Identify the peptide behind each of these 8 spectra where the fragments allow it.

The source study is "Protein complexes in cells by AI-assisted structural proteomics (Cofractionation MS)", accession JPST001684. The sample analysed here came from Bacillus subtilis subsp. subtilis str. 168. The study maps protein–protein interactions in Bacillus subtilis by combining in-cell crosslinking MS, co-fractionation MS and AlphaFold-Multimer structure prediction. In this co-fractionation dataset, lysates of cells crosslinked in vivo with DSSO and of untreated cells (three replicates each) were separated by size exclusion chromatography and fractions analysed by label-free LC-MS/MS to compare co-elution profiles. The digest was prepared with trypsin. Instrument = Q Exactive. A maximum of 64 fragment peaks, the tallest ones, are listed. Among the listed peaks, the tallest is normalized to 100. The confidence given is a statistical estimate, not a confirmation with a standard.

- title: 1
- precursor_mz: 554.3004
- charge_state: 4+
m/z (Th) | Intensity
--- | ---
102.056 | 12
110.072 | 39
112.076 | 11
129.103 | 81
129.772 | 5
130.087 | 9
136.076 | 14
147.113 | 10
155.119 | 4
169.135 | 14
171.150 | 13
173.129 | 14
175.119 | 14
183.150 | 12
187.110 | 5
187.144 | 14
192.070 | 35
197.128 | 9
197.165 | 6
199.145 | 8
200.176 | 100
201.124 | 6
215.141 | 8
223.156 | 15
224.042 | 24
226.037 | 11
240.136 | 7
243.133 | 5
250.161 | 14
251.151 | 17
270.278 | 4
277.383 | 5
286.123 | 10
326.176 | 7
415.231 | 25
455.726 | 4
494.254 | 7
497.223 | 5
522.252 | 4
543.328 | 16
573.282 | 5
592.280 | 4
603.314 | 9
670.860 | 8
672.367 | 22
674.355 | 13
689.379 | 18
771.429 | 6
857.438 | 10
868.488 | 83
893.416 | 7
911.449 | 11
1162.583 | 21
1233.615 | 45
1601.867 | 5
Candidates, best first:
1. KIHINMHGSSGALPVEKPE(+14.02)R | about even
Ion assignments: imm E = 102.056, imm H = 110.072, y(1) = 175.119, y(3) = 415.231, y(4) = 543.328, b(11)-NH3²⁺ = 573.282, y(13)²⁺ = 670.860, y(5) = 672.367, y(6) = 771.429, b(7)-NH3 = 857.438, y(7) = 868.488, b(11) = 1162.583, b(12) = 1233.615

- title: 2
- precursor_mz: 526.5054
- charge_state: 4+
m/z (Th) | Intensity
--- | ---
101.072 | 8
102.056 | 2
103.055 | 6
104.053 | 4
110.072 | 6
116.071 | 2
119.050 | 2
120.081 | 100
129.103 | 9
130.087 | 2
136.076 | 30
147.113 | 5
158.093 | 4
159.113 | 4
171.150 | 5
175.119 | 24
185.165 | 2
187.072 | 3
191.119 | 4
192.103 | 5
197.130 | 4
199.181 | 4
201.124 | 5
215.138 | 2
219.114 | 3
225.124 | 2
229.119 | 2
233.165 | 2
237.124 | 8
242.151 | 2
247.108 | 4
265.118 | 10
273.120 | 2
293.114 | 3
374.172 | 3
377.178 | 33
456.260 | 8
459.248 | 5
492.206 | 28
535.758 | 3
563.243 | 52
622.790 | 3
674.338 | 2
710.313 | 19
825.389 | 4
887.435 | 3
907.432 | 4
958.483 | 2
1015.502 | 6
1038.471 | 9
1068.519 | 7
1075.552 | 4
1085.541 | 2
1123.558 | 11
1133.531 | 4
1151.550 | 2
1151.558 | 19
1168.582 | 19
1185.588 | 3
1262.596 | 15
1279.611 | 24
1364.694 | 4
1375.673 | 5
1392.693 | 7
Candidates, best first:
1. YTNKREDMLQLFADSDR isolated at M+1 | almost certain
Modified residues: none
Formula: C89H140N26O31S
Matched intensity: 71%
Cleavages seen: 10 of 16
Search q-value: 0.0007
Species: Bacillus subtilis
Ion assignments: imm Q = 101.072, imm E = 102.056, imm M = 104.053, imm F = 120.081, imm Y = 136.076, y(1)-NH3 = 158.093, y(1) = 175.119, internal-AD = 187.072, internal-FA-CO = 191.119, internal-FA = 219.114, a(2) = 237.124, internal-LQ = 242.151, b(2)-H2O = 247.108, b(2) = 265.118, y(2)-NH3 = 273.120, y(3) = 377.178, y(4) = 492.206, y(5) = 563.243, y(6) = 710.313, b(7) = 907.432, b(8) = 1038.471, a(9) = 1123.558, b(9) = 1151.550, b(10)-NH3 = 1262.596, b(10) = 1279.611, a(11) = 1364.694, b(11)-NH3 = 1375.673, b(11) = 1392.693

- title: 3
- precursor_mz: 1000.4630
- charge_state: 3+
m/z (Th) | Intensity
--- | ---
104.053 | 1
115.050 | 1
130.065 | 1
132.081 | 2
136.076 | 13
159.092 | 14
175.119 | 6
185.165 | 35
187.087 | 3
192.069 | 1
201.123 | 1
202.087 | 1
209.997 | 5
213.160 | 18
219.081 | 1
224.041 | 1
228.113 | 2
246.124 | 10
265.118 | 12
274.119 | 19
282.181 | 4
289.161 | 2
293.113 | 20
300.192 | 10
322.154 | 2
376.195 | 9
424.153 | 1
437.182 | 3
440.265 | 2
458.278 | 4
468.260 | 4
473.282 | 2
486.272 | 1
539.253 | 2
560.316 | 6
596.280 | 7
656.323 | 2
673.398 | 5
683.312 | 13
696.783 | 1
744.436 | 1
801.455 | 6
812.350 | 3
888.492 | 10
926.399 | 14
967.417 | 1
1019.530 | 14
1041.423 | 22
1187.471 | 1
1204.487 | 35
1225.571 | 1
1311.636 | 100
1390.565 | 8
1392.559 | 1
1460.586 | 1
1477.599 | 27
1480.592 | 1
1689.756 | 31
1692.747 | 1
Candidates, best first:
1. LSTMVM(+15.99)EGSMVKVISWYDNESGYSNR | about even
2. LSTM(+15.99)VMEGSMVKVISWYDNESGYSNR | less likely
3. LSTMVMEGSM(+15.99)VKVISWYDNESGYSNR | less likely
The fragments leave the site open.
Species: Bacillus subtilis
Ion assignments (first sequence): imm M = 104.053, imm Y = 136.076, imm W = 159.092, y(1) = 175.119, internal-VI-CO = 185.165, b(2) = 201.123, internal-VI = 213.160, internal-SM = 219.081, internal-SW-CO = 246.124, internal-SW = 274.119, internal-VIS-H2O = 282.181, y(2) = 289.161, internal-VIS = 300.192, y(3) = 376.195, internal-SWY = 437.182, internal-MVKV = 458.278, internal-VISW = 486.272, y(4) = 539.253, y(5) = 596.280, y(6) = 683.312, y(7) = 812.350, y(8) = 926.399, y(9) = 1041.423, y(10)-NH3 = 1187.471, y(10) = 1204.487, y(11) = 1390.565, y(12)-NH3 = 1460.586, y(12) = 1477.599, y(14) = 1689.756

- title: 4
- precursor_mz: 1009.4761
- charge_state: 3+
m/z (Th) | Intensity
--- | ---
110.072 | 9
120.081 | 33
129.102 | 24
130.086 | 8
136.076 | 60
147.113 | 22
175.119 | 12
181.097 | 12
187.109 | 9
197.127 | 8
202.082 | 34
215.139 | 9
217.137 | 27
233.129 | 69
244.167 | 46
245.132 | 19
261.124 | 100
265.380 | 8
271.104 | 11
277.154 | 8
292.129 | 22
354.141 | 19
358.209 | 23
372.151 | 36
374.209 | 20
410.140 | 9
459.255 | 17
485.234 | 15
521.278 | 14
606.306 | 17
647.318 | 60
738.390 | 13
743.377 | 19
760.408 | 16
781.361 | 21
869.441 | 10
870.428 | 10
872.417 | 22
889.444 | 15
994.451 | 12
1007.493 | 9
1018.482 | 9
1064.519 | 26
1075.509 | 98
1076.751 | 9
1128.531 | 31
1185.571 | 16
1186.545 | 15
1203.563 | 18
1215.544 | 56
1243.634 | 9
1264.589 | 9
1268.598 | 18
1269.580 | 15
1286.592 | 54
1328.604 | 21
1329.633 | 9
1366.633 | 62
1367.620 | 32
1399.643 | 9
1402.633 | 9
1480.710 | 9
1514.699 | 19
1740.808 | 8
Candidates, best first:
1. MLATAIHMMQGTPYIYQGEELGMTNPK isolated at M+1 | about even
Ion assignments: imm H = 110.072, y(1)-H2O = 129.102, y(1)-NH3 = 130.086, imm Y = 136.076, y(1) = 147.113, a(2) = 217.137, internal-PY-CO = 233.129, y(2) = 244.167, b(2) = 245.132, internal-PY = 261.124, internal-YI = 277.154, internal-YQ = 292.129, y(3) = 358.209, internal-PYI = 374.209, y(4) = 459.255, y(6) = 647.318, b(7) = 738.390, y(7)-NH3 = 743.377, y(7) = 760.408, b(8) = 869.441, y(15)²⁺ = 870.428, y(8)-NH3 = 872.417, y(8) = 889.444, y(9) = 1018.482, y(10) = 1075.509, b(10) = 1128.531, b(11) = 1185.571, y(11)-NH3 = 1186.545, y(11) = 1203.563, b(12)-H2O = 1268.598, y(22)²⁺ = 1269.580, b(12) = 1286.592, y(12) = 1366.633

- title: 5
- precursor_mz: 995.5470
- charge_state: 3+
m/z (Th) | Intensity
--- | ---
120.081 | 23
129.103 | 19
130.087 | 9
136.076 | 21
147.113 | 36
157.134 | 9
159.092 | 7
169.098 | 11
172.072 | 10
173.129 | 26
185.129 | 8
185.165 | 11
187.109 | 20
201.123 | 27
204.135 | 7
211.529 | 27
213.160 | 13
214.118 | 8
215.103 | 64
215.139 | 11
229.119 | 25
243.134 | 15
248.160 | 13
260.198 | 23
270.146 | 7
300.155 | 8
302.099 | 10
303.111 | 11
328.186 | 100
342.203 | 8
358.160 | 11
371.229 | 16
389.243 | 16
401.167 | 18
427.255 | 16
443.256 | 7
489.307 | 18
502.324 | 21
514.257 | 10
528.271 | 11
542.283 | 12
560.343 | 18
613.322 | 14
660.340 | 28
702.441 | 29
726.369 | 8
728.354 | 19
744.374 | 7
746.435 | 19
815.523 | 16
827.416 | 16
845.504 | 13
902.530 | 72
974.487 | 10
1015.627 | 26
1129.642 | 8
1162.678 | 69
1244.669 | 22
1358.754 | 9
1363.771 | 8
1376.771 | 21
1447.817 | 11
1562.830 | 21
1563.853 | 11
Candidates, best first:
1. SLSLDEVIGEIIDLELDDQAISILEIK isolated at M+1 | highly likely
Modified residues: none
Formula: C132H223N29O48
Matched intensity: 26%
Cleavages seen: 10 of 26
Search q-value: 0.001
Species: Bacillus subtilis
Ion assignments: y(1)-H2O = 129.103, y(1)-NH3 = 130.087, y(1) = 147.113, a(2) = 173.129, b(2) = 201.123, y(2) = 260.198, b(3)-H2O = 270.146, internal-IGE = 300.155, internal-EVI = 342.203, internal-LDE = 358.160, y(3)-H2O = 371.229, y(3) = 389.243, y(4) = 502.324, y(6) = 702.441, b(7)-H2O = 726.369, b(7) = 744.374, y(7) = 815.523, y(10) = 1129.642, y(11) = 1244.669

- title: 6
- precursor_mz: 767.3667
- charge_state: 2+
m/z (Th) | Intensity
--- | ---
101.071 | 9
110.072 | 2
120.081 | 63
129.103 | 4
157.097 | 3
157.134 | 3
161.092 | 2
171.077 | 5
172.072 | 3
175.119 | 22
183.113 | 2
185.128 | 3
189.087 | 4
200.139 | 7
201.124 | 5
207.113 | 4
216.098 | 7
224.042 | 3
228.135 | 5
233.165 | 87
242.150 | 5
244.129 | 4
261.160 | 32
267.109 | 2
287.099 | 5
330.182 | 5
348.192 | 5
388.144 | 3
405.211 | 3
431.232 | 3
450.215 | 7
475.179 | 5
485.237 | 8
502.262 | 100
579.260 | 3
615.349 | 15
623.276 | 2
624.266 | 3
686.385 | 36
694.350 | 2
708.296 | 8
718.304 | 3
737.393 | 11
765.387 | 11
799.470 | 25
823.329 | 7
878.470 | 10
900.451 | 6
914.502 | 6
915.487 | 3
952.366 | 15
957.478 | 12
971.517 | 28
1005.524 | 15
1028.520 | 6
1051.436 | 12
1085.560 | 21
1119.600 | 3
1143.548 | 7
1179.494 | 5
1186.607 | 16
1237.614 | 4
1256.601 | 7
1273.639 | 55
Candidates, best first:
1. IQIQVEDEETC[+71.0371]R | highly likely
Species: Bacillus subtilis
Ion assignments: imm Q = 101.071, y(1) = 175.119, b(2) = 242.150, y(3) = 450.215, y(4) = 579.260, y(5) = 708.296, y(6) = 823.329, y(7) = 952.366, y(8) = 1051.436, y(9) = 1179.494

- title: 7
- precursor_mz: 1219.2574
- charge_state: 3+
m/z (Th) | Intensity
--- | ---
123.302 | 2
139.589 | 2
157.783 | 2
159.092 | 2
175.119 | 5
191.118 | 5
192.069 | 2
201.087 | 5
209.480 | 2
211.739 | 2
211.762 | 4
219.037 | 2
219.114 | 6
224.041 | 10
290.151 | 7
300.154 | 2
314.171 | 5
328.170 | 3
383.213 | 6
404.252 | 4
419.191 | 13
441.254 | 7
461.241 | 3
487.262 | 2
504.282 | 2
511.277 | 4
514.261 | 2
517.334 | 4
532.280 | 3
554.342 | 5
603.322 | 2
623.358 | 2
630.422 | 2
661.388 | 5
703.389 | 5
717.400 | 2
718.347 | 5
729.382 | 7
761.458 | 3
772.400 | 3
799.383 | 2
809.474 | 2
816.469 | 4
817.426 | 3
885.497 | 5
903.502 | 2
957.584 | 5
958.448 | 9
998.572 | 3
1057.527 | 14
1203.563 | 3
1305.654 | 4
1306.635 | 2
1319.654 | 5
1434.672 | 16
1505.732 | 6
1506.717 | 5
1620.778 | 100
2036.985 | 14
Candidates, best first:
1. FYPGEEKNDPELAKAFAELADVYVNDAFGAAHR isolated at M+1 | highly likely
Modified residues: none
Formula: C166H240N42O52
Matched intensity: 35%
Cleavages seen: 10 of 32
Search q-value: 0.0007
Species: Bacillus subtilis
Ion assignments: y(1) = 175.119, y(4)-NH3²⁺ = 219.114, internal-AFA = 290.151, internal-LAD = 300.154, internal-ELA = 314.171, y(3) = 383.213, internal-AFAE = 419.191, internal-FAEL = 461.241, y(5) = 511.277, y(7) = 729.382, y(9) = 958.448, y(10) = 1057.527, y(11)-NH3 = 1203.563, y(12) = 1319.654, y(13) = 1434.672, y(14) = 1505.732, b(18) = 2036.985

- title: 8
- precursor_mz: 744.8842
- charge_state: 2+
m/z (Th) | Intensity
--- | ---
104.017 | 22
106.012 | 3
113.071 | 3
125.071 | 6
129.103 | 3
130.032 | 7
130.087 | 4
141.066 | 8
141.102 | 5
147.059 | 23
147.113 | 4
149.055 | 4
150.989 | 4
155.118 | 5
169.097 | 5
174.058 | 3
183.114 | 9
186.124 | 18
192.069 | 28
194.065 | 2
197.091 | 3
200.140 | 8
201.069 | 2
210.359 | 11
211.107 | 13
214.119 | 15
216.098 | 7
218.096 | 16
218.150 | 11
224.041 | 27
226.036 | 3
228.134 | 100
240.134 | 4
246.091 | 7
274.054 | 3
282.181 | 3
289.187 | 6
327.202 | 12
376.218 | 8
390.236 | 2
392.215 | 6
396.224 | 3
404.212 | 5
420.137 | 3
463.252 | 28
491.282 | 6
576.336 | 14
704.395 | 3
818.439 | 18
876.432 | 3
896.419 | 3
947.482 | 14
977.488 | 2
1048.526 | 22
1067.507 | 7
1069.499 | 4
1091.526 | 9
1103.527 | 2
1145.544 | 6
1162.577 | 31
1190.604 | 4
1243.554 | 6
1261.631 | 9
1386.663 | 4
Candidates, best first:
1. INVNTENQISSAKA | almost certain
Modified residues: none
Formula: C61H105N19O24
Matched intensity: 54%
Cleavages seen: 11 of 13
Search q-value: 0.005
Species: Bacillus subtilis
Peptide ends: one end was not made by the enzyme
Ion assignments: internal-NV-CO = 186.124, a(2) = 200.140, b(2)-NH3 = 211.107, internal-NV = 214.119, internal-NT = 216.098, y(2) = 218.150, b(2) = 228.134, y(3) = 289.187, b(3) = 327.202, y(4) = 376.218, y(5) = 463.252, y(6) = 576.336, y(7) = 704.395, y(8) = 818.439, b(8)-NH3 = 896.419, y(9) = 947.482, y(10) = 1048.526, y(11)-NH3 = 1145.544, y(11) = 1162.577, y(12) = 1261.631